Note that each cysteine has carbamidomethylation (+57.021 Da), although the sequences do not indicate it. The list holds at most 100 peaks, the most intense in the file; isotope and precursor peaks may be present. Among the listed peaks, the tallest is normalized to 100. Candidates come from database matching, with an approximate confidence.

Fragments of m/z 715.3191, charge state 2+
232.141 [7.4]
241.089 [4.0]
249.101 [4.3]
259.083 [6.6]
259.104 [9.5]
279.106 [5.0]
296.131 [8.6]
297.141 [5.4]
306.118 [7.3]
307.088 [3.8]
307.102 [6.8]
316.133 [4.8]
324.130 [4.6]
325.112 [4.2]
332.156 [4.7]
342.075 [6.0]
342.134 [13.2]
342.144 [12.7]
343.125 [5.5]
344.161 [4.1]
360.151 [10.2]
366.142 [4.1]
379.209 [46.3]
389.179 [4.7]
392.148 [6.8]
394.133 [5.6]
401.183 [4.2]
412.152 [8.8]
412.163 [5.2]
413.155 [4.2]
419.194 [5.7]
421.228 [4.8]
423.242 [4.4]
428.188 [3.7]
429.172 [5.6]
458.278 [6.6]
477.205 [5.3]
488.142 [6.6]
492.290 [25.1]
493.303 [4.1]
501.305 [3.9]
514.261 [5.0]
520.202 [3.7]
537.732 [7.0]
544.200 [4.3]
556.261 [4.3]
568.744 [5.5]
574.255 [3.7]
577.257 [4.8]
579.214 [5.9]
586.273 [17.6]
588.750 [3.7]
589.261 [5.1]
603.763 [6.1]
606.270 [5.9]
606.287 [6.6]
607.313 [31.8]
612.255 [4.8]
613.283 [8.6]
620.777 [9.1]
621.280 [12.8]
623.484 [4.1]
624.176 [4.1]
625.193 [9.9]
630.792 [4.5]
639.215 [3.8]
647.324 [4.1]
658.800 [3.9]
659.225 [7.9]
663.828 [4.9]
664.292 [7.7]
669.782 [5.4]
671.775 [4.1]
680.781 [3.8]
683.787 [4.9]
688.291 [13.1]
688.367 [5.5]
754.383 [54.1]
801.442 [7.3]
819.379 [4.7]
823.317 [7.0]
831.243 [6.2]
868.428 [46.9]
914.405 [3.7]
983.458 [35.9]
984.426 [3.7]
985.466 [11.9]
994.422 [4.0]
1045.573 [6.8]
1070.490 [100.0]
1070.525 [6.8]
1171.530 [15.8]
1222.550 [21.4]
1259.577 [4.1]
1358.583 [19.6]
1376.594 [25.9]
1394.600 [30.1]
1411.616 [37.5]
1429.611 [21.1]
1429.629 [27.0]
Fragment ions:
mz,ion
232.141,y2
241.089,b3-H2O
259.104,b3
332.156,a4
342.144,b4-H2O
343.125,b4-NH3
360.151,b4
379.209,y3
429.172,b5-H2O
492.290,y4
544.200,b6-H2O
586.273,y10(2+)
607.313,y5
620.777,y11-H2O(2+)
621.280,y11-NH3(2+)
659.225,b7-NH3
754.383,y6
823.317,b8
868.428,y7
983.458,y8
1070.490,y9
1171.530,y10
1429.629,precursor
Candidate: GNSTSDNFDLFGR 0.99
Molecular formula: C60H88N18O23
Share of listed intensity explained: 48%
Backbone bonds with an ion: 9 of 12
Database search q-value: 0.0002
From protein: TonB-dependent outer membrane receptor ChvT (chvT, A0A0H3CCA6)
Position in protein: 1071-1083
Protein's organism: Caulobacter vibrioides
Termini: one end was not made by the enzyme
Order not fixed by the main ion series: G1-S3, G12-R13

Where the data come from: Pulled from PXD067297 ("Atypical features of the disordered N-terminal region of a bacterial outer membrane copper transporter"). The sample originates from Caulobacter vibrioides NA1000. Caulobacter vibrioides strains with mutated or truncated PcoB (outer membrane copper transporter) and PcoA were compared by proteomics of periplasmic/outer membrane fractions. The study asks how the PcoB N-terminal domain affects PcoA and PcoB abundance and stability. Recorded for this sample: strain: NA1000; medium: PYE. The peptides come from proteins digested with trypsin. These spectra were measured on timsTOF Pro.